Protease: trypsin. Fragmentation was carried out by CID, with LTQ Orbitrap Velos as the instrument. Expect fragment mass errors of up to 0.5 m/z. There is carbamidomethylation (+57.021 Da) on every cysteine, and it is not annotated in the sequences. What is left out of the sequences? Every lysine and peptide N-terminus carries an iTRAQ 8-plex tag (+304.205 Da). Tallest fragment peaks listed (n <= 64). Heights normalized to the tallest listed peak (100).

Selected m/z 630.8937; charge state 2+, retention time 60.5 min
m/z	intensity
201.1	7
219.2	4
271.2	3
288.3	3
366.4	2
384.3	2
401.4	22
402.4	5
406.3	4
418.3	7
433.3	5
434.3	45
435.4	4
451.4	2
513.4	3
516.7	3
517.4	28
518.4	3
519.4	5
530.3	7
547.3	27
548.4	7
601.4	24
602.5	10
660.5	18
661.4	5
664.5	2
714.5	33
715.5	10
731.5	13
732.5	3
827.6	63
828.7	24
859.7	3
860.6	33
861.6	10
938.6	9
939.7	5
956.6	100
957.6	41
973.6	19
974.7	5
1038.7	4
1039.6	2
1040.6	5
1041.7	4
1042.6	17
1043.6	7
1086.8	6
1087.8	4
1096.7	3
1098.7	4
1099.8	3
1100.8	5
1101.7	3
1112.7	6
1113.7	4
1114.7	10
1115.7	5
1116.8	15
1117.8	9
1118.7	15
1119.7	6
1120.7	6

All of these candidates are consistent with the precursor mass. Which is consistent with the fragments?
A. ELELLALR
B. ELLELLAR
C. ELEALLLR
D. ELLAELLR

Option D. Matched b and y ions stand at 7 for A, 7 for B, 9 for C and 13 for D.

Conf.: 0.99
Ions assigned: 288.3: y2+, 401.4: y3+, 601.4: y5+, 714.5: y6+, 827.6: y7+, 434.3: b1+, 547.3: b2+, 660.5: b3+, 731.5: b4+, 860.6: b5+, 973.6: b6+, 1086.8: b7+, 271.2: y2-NH3+, 384.3: y3-NH3+, 513.4: y4-NH3+, 406.3: a1+, 519.4: a2+, 402.4: y3+ iso1, 435.4: b1+ iso1, 548.4: b2+ iso1, 602.5: y5+ iso1, 661.4: b3+ iso1, 715.5: y6+ iso1, 732.5: b4+ iso1, 828.7: y7+ iso1, 861.6: b5+ iso1, 974.7: b6+ iso1, 1087.8: b7+ iso1